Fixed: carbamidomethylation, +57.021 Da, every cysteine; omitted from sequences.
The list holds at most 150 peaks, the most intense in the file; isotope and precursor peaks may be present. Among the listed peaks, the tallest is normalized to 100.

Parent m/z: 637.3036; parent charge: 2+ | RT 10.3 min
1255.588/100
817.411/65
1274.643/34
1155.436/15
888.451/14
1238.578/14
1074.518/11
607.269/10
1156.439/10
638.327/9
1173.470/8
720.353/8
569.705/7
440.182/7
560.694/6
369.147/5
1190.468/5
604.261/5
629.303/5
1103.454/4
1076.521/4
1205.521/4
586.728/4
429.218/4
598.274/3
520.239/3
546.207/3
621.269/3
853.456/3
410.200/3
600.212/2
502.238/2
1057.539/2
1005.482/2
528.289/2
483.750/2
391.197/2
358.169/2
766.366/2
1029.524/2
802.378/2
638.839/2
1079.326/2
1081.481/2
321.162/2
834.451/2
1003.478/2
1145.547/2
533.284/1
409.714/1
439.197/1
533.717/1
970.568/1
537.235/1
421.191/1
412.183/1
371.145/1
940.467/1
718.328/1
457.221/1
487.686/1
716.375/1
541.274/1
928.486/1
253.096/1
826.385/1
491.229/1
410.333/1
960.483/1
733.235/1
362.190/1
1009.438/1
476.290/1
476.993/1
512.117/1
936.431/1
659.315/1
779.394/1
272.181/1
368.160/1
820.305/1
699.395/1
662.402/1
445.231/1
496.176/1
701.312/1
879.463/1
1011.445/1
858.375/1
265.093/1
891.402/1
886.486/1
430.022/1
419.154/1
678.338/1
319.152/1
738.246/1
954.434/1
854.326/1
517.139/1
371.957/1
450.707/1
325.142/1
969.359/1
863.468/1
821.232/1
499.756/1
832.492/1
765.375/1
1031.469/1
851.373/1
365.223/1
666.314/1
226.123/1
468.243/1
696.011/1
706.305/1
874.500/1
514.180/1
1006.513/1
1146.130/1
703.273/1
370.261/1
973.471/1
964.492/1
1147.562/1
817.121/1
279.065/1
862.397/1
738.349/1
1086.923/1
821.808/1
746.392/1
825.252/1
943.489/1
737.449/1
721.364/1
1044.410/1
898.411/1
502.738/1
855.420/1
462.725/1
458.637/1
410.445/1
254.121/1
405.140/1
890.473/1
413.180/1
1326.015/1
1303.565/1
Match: QAADAPLSESER
Conf.: 99%
Modifications: none; Chemical formula: C51H84N16O22; Precursor error: -1.5 ppm; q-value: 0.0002; Residues the ladder does not order: S10-R12
Peak identities: 368.160 (b4-H2O), 369.147 (b4-NH3), 391.197 (y3), 439.197 (b5-H2O), 440.182 (b5-NH3), 502.238 (y9 2+), 502.738 (y9 2+ isotope), 520.239 (y4), 537.235 (b6-NH3), 607.269 (y5), 720.353 (y6), 817.411 (y7), 888.451 (y8), 1003.478 (y9), 1074.518 (y10), 1081.481 (b11-H2O), 1145.547 (y11)

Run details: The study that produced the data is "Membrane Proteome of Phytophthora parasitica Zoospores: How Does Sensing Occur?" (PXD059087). The specimen is from Phytophthora nicotianae. The study asks which membrane proteins of Phytophthora parasitica zoospores could mediate environmental sensing, and whether they are polarized between flagella and cell body. Flagella and cell bodies were separated by vortexing, enriched for membrane proteins, gel-fractionated into bands and analysed by label-free LC-MS/MS in four biological replicates per fraction. Protease: trypsin. The mass spectrometer used for acquisition was timsTOF Pro.